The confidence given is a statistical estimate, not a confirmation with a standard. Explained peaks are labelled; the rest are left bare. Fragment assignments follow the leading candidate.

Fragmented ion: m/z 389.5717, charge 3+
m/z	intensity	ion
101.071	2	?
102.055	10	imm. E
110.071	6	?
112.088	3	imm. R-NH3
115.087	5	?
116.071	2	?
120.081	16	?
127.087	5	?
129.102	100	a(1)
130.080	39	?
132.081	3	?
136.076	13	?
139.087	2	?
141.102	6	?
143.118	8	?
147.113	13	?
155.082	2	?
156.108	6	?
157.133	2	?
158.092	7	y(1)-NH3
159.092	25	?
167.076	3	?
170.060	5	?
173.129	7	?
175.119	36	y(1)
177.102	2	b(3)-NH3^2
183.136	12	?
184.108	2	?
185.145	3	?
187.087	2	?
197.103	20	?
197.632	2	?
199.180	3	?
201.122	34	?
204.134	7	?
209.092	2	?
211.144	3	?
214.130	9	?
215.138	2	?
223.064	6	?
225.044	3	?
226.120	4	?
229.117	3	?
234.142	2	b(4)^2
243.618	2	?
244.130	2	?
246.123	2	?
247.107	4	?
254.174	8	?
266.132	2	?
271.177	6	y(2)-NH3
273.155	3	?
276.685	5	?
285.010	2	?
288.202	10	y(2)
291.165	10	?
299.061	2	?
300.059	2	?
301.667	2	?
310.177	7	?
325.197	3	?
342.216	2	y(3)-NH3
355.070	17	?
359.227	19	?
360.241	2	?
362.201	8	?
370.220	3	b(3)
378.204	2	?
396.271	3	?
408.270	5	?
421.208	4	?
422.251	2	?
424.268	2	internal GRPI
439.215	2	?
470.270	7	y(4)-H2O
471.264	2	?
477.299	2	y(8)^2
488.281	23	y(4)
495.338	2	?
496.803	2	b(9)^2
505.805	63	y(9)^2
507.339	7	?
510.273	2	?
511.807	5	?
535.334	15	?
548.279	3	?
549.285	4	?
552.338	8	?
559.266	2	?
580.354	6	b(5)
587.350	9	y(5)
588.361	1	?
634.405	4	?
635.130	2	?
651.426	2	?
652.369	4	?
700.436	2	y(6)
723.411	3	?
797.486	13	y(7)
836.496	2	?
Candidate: [+57.0215]-VGRPIVEALR
How sure: 85%
Close rivals: none of these (prob. 15%)
Chemical formula: C51H91N17O14; Calculated mass: 1165.6931 Da; Precursor error: +0.1 ppm; Intensity explained: 40%; Bond coverage: 8 of 9; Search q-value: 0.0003; Protein match: Gem-associated protein 4 (GEMIN4, P57678); Position in protein: 42-51; Organism: Homo sapiens; Neutral mass: 1165.693 Da; Stretches of unproven order: E7-A8

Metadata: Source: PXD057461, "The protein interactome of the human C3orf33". The sample was taken from Homo sapiens. Sample details: strain: U2OS; material: cells; genotype: stable expression of 3xFlag-tagged C3orf33; treatment: anti-Flag affinity purification; medium: DMEM high glucose with 10% FBS; extract: anti-Flag bead eluate (3xFlag peptide competition). Proteins were proteolysed with trypsin. Measured on Q Exactive.